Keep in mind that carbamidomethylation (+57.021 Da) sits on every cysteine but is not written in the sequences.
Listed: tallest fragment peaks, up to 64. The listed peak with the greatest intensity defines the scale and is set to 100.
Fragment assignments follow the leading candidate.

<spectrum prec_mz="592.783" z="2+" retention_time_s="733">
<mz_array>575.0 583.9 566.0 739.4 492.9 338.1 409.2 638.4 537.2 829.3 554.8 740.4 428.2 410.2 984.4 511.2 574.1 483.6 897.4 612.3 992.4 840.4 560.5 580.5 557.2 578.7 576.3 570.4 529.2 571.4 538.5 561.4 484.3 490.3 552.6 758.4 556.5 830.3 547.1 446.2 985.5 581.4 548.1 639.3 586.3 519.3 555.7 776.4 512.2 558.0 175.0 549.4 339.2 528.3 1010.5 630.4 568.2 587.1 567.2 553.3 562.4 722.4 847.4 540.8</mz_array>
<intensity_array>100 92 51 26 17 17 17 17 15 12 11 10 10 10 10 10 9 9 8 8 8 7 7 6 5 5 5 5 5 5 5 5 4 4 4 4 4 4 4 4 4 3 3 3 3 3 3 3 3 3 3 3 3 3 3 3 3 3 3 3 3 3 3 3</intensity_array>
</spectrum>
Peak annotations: 175.0 (y1+); 338.1 (y2+); 409.2 (y3+); 428.2 (b5-H2O+); 446.2 (b5+); 492.9 (y9++); 528.3 (y10++); 529.2 (b6-H2O+); 537.2 (y4+); 583.9 (p-H2O++); 638.4 (y5+); 639.3 (y5+ iso1); 722.4 (y6-NH3+); 739.4 (y6+); 740.4 (y6+ iso1); 758.4 (b8-H2O+); 776.4 (b8+); 829.3 (b9-H2O+); 840.4 (y7+); 847.4 (b9+); 897.4 (y8+); 984.4 (y9+); 985.5 (y9+ iso1); 992.4 (b10-H2O+); 1010.5 (b10+)
Rank 1: EASGTTTQAYR - almost certain
Theoretical neutral mass: 1183.5469 Da
Share of listed intensity explained: 48%
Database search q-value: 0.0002
Measured neutral mass: 1183.551 Da
Specificity: one end was not made by the enzyme
Order not shown by the fragments: none

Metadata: Conditions of this sample: run type: standard; material: synthetic tryptic peptide pool. The peptide ions were fragmented by CID; the mass spectrometer was Orbitrap Fusion ETD. Low-resolution MS/MS; allow 0.5 m/z on fragment masses. Sample: chemically synthesised peptides.